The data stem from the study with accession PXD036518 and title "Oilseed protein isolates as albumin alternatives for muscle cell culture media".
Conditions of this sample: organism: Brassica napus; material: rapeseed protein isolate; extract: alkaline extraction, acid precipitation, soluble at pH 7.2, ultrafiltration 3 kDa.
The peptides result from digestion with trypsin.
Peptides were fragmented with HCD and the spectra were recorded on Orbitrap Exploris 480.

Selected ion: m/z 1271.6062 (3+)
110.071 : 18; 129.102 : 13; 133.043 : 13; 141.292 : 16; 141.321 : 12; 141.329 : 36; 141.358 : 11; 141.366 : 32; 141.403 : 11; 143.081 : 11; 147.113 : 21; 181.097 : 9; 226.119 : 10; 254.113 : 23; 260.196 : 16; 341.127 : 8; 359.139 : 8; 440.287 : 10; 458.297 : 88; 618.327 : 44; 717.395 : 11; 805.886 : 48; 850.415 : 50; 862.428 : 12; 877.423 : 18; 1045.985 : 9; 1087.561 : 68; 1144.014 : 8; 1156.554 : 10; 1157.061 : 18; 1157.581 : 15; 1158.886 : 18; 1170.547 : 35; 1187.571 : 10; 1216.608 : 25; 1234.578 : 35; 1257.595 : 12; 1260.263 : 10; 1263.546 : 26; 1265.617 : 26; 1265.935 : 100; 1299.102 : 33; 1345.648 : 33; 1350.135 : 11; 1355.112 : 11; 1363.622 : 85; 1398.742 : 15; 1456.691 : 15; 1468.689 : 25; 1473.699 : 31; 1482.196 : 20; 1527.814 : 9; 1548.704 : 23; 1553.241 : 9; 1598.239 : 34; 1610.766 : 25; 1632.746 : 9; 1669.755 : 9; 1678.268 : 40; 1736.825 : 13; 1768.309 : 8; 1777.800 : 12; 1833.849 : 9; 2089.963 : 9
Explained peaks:
| m/z | ion |
|---|---|
| 147.11 | y1 |
| 260.20 | y2 |
| 458.30 | y4 |
| 618.33 | y5 |
| 717.40 | y6 |
| 877.42 | y7 |
| 1087.56 | y9 |
| 1216.61 | y10 |
| 1345.65 | y11 |
| 1473.70 | y12 |
| 1610.77 | y13 |
| 805.89 | y13 2+ |
| 862.43 | y14 2+ |
| 1482.20 | y24 2+ |
| 1736.83 | y28 2+ |
| 226.12 | b2 |
| 850.42 | b7 |
| 1398.74 | b12 |
| 2089.96 | b17 |
| 1170.55 | b19 2+ |
| 1234.58 | b20 2+ |
| 1299.10 | b21 2+ |
| 1363.62 | b22 2+ |
| 1468.69 | b24 2+ |
| 1548.70 | b25 2+ |
| 1598.24 | b26 2+ |
| 1678.27 | b27 2+ |
| 1833.85 | b30 2+ |
| 129.10 | y1-H2O |
| 440.29 | y4-H2O |
| 1456.69 | y12-NH3 |
| 1263.55 | y20-NH3 2+ |
| 1355.11 | b22-NH3 2+ |
| 1669.76 | b27-NH3 2+ |
| 1768.31 | b29-H2O 2+ |
| 1265.94 | parent-NH3 3+ |
| 341.13 | internal C[Carbamidomethyl]PT-H2O |
| 359.14 | internal C[Carbamidomethyl]PT |
| 110.07 | Imm-H |
| 133.04 | Imm-C(cam) |
Top candidate: PQS[Formyl]PQQRPPLLQQC[Carbamidomethyl]C[Carbamidomethyl]NELHQEEPLC[Carbamidomethyl]VC[Carbamidomethyl]PTLK
P(correct): 0.55
Alternative assignments: [Formyl]-PQSPQQRPPLLQQC[Carbamidomethyl]C[Carbamidomethyl]NELHQEEPLC[Carbamidomethyl]VC[Carbamidomethyl]PTLK (prob. 0.10)
The doubt is over which residue is modified.
Observed mass: 3811.797 Da